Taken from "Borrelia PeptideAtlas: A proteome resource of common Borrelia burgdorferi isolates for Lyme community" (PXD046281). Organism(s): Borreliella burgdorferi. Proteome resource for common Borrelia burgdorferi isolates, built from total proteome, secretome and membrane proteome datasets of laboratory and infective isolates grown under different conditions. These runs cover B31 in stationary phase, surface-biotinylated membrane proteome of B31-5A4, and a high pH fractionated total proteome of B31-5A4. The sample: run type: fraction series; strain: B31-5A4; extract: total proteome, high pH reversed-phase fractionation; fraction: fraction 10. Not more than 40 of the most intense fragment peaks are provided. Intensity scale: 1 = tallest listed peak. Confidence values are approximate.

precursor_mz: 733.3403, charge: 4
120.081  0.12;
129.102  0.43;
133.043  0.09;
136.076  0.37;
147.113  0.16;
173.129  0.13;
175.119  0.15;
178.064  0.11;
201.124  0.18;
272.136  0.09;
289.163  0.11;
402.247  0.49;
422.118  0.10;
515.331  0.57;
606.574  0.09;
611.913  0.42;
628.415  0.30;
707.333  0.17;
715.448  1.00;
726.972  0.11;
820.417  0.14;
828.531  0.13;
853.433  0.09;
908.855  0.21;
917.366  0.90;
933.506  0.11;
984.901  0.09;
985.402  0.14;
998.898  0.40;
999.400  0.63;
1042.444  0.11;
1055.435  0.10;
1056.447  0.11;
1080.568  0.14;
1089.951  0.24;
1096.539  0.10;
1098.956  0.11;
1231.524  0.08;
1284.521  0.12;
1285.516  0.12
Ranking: unknown
Measured neutral mass: 2929.332 Da